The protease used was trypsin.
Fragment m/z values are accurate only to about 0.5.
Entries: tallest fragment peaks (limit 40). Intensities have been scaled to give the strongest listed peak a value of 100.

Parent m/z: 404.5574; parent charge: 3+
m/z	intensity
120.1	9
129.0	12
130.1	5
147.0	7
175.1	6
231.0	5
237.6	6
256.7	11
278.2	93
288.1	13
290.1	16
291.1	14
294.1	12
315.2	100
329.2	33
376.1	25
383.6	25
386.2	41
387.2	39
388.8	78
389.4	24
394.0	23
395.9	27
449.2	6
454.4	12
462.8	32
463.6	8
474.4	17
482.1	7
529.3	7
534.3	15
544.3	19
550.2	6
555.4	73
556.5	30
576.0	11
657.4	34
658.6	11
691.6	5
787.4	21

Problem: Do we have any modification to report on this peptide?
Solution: No, none.

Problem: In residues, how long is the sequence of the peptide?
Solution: Its length is 11 residues.

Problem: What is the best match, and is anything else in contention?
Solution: TWKGAIFGGFK, very strong

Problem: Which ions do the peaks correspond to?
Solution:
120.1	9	imm(F)
129.0	12	unassigned
130.1	5	unassigned
147.0	7	y1
175.1	6	unassigned
231.0	5	unassigned
237.6	6	b4++
256.7	11	unassigned
278.2	93	y5++
288.1	13	b2
290.1	16	unassigned
291.1	14	unassigned
294.1	12	y2
315.2	100	unassigned
329.2	33	b6++
376.1	25	unassigned
383.6	25	unassigned
386.2	41	unassigned
387.2	39	unassigned
388.8	78	unassigned
389.4	24	unassigned
394.0	23	unassigned
395.9	27	unassigned
449.2	6	unassigned
454.4	12	unassigned
462.8	32	y9++
463.6	8	unassigned
474.4	17	unassigned
482.1	7	unassigned
529.3	7	unassigned
534.3	15	unassigned
544.3	19	b5
550.2	6	unassigned
555.4	73	y5
556.5	30	y5 13C
576.0	11	unassigned
657.4	34	b6
658.6	11	b6 13C
691.6	5	unassigned
787.4	21	b7-NH3

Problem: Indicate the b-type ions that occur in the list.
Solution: b2, b4, b5 and b6.

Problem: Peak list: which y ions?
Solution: y1, y2, y5 and y9.